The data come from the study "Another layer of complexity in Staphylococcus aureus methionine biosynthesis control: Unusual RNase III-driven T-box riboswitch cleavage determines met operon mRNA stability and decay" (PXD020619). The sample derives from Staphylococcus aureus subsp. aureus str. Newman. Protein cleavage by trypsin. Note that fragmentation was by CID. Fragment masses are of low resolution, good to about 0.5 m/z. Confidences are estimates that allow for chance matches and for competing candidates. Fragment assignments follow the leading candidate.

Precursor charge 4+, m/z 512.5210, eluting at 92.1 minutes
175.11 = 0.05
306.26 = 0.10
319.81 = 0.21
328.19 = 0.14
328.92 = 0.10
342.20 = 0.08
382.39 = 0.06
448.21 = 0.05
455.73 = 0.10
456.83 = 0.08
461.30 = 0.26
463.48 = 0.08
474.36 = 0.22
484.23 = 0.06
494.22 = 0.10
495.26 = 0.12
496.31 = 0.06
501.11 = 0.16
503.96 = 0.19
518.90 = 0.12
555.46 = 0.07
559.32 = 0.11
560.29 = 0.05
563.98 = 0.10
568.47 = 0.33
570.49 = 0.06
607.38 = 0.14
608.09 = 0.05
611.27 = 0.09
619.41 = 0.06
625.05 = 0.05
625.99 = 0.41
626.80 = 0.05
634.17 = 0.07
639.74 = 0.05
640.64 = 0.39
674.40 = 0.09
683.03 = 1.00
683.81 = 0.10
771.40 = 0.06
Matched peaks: y1 (175.11) | y4 (474.36) | y5 (611.27) | y5^2 (306.26) | y7^2 (461.30) | y8^2 (518.90) | y9^2 (568.47) | y10^2 (625.99) | y11^2 (683.03) | y11^3 (455.73) | y15^3 (607.38) | y16^3 (640.64) | b5 (570.49) | b6^2 (342.20) | b10^2 (563.98) | a3 (328.19)
Proposed peptide: KVKDVINDVDYFHALDR
Probability: 0.99
PTMs: none
Chemical formula: C92H143N25O28
Intensity explained: 63%
Bonds covered: 11 of 16
Protein match: Pyridoxal phosphate homeostasis protein (NWMN_1098, A0A0H3K8A7)
Position in protein: 83-99
Taxon: Staphylococcus aureus